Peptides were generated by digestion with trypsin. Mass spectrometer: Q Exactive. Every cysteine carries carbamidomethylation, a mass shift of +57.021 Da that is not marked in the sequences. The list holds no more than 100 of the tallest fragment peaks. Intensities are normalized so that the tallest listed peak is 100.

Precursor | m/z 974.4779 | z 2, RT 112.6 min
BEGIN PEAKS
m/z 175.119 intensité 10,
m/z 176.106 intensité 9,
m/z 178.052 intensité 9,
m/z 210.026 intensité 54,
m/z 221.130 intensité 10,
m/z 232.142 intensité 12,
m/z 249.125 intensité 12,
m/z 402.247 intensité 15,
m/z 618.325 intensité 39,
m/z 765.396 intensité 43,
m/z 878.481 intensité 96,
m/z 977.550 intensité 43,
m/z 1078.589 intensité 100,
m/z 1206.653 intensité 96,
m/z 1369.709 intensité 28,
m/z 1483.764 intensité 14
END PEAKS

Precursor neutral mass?
(m/z − 1.00728) × 2 = 1946.941 Da.

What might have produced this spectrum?
FTTDNYQTVLFSEGIGR - very strong, 99%

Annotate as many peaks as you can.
{"175.119": "y1", "221.130": "a2", "232.142": "y2", "249.125": "b2", "402.247": "y4", "618.325": "y6", "765.396": "y7", "878.481": "y8", "977.550": "y9", "1078.589": "y10", "1206.653": "y11", "1369.709": "y12", "1483.764": "y13"}

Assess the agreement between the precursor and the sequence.
The calculated m/z comes out at 974.4760, for an error of +2.0 ppm.

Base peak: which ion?
The peak at m/z 1078.589 belongs to y10, i.e. the last 10 residues (TVLFSEGIGR), charge 1+.

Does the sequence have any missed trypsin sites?
The peptide contains none.

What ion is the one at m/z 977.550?
At m/z 977.550 the ion is y9, which denotes the last 9 residues (VLFSEGIGR), charge 1+.